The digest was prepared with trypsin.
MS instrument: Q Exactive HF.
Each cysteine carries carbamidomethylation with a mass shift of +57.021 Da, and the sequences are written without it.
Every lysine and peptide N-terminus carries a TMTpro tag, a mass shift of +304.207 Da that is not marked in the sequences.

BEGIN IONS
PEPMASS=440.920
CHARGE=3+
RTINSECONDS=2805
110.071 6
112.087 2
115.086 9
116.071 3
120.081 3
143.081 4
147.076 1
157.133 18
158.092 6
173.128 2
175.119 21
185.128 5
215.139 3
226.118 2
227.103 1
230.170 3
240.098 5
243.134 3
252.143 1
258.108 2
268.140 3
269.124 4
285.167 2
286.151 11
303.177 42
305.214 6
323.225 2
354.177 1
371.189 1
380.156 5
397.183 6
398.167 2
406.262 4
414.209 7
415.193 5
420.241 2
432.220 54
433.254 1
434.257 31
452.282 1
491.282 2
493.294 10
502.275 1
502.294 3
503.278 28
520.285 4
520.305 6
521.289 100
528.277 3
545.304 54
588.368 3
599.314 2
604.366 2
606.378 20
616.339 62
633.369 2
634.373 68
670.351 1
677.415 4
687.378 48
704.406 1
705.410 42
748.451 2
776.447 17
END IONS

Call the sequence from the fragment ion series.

Taking the precursor at m/z 440.920 with its charge of 3+, we get a neutral mass of 1319.738 Da.

y series, C-terminal end first, starting from the mass of water plus a proton (19.018):
y1 175.119: +156.101 = R
y2 303.177: +128.058 = Q
y3 432.220: +129.043 = E
y4 545.304: +113.084 = L/I
y5 616.339: +71.035 = A
y6 687.378: +71.039 = A
Delta (MH+ - last y): 633.37 = a gap, not read here

b ions read from the N-terminal end; the starting point is a proton (1.007):
b1 434.257: +433.250 = E with the terminal +304.21
b2 521.289: +87.032 = S
b3 634.373: +113.084 = L/I
b4 705.410: +71.037 = A
b5 776.447: +71.037 = A

Result: ESLAAIEQR, 1319.737 Da (calculated). Telling L from I takes more than these masses.

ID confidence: almost certain
Peaks accounted for:
mz,ion
112.087,Imm-R-NH3
115.086,int. AA-CO
143.081,int. AA
157.133,int. LA-CO
158.092,y1-NH3
175.119,y1
185.128,int. LA
215.139,int. IE-CO
240.098,int. EQ-H2O
243.134,int. IE
258.108,int. EQ
285.167,y2-H2O
286.151,y2-NH3
303.177,y2
305.214,tag ion
406.262,a1
414.209,y3-H2O
415.193,y3-NH3
432.220,y3
434.257,b1
493.294,a2
503.278,b2-H2O
521.289,b2
528.277,y4-NH3
545.304,y4
599.314,y5-NH3
606.378,a3
616.339,y5
634.373,b3
670.351,y6-NH3
677.415,a4
687.378,y6
705.410,b4
748.451,a5
776.447,b5